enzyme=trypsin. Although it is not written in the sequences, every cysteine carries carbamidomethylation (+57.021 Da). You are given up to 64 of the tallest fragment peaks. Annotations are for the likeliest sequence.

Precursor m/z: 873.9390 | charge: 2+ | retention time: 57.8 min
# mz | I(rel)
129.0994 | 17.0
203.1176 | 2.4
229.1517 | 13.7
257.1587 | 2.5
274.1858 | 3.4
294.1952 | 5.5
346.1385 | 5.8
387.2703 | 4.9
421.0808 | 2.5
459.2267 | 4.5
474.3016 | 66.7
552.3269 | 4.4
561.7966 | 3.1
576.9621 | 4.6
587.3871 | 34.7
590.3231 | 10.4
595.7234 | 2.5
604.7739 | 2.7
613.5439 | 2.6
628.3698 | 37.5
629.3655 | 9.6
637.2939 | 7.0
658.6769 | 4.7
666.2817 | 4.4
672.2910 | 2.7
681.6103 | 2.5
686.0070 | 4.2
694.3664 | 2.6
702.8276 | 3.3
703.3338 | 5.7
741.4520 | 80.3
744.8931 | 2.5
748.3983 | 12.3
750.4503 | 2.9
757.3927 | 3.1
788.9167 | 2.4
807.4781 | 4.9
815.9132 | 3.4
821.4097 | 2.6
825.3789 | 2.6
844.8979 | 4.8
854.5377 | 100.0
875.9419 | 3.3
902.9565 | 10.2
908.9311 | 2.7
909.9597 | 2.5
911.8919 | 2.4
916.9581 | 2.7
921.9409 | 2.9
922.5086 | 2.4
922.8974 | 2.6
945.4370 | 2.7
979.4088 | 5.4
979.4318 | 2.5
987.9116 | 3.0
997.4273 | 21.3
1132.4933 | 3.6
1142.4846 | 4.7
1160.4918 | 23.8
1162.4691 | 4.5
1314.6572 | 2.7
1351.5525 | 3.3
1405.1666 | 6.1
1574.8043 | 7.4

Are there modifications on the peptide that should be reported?
Yes, list deamidation on N9.

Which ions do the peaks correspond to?
- y2, 274.19
- y3, 387.27
- y4, 474.30
- y5, 587.39
- y6, 750.45
- y7, 807.48
- y8, 922.51
- y14, 1574.80
- b8, 825.38
- b10, 997.43
- b11, 1160.49
- b12++, 637.29
- y2-NH3, 257.16
- b10-H2O, 979.41
- b11-H2O, 1142.48
- b13-NH3++, 672.29
- a11, 1132.49

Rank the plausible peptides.
DGSTLHVDN(+0.98)GYISLVR
Match confidence: almost certain, 98%
Other candidates: none in contention

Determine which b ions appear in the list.
b8, b10, b11 and b12.

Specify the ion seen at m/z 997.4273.
m/z 997.4273 is identified as b10, representing the first 10 residues (DGSTLHVDNG), charge 1+.

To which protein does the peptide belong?
Single-stranded DNA-binding protein (CPM_0454, A0A1N5T734), residues 68 to 83.

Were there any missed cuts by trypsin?
Missed cleavages: none.